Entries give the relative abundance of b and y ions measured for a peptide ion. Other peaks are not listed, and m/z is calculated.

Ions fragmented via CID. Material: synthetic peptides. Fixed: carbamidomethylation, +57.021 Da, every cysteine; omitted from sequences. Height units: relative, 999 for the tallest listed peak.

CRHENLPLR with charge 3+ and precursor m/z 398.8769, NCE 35
(175.119, 80) y1
(193.132, 80) y3^2
(227.603, 60) b3^2
(249.674, 20) y4^2
(288.203, 70) y2
(292.124, 120) b4^2
(317.139, 40) b2
(349.145, 969) b5^2
(371.216, 30) y6^2
(385.256, 999) y3
(405.687, 110) b6^2
(439.746, 40) y7^2
(454.198, 250) b3
(498.340, 180) y4
(510.756, 40) b8^2
(517.796, 20) y8^2
(583.241, 30) b4
(612.383, 140) y5
(697.283, 60) b5
(741.425, 20) y6
(810.368, 30) b6

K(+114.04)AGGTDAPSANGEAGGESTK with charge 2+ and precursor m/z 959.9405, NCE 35
(314.182, 80) b2
(335.193, 40) y3
(371.204, 50) b3
(428.225, 40) b4
(464.235, 10) y4
(521.257, 50) y5
(529.273, 50) b5
(578.278, 150) y6
(602.776, 30) y13^2
(638.294, 10) y14^2
(644.300, 320) b6
(649.315, 260) y7
(699.816, 10) b15^2
(715.337, 490) b7
(778.358, 30) y8
(803.353, 30) y18^2
(812.390, 20) b8
(835.379, 150) y9
(836.364, 60) b18^2
(838.872, 10) y19^2
(886.888, 10) b19^2
(899.422, 50) b9
(949.422, 120) y10
(970.459, 50) b10
(1020.459, 90) y11
(1084.502, 80) b11
(1107.491, 60) y12
(1141.523, 20) b12
(1204.544, 999) y13
(1270.566, 110) b13
(1275.581, 519) y14
(1341.603, 90) b14
(1390.608, 120) y15
(1398.624, 30) b15
(1455.646, 20) b16
(1491.656, 50) y16
(1548.677, 60) y17
(1584.688, 40) b17
(1605.699, 230) y18
(1671.720, 10) b18
(1676.736, 20) y19

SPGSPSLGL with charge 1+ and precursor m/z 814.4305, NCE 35
(302.207, 40) y3
(329.146, 30) b4
(389.239, 20) y4
(426.198, 30) b5
(486.292, 999) y5
(513.230, 70) b6
(573.324, 160) y6
(626.314, 360) b7
(630.346, 70) y7
(683.336, 100) b8
(727.398, 90) y8

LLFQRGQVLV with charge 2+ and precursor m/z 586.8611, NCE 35
(227.175, 30) b2
(231.170, 110) y2
(330.239, 30) y3
(374.244, 10) b3
(422.245, 30) b7^2
(458.297, 140) y4
(471.780, 579) b8^2
(473.777, 160) y8^2
(515.319, 140) y5
(528.322, 999) b9^2
(530.319, 20) y9^2
(658.404, 60) b5
(671.420, 30) y6
(715.425, 20) b6
(799.478, 40) y7
(843.484, 160) b7
(942.552, 430) b8
(946.547, 120) y8
(1055.636, 20) b9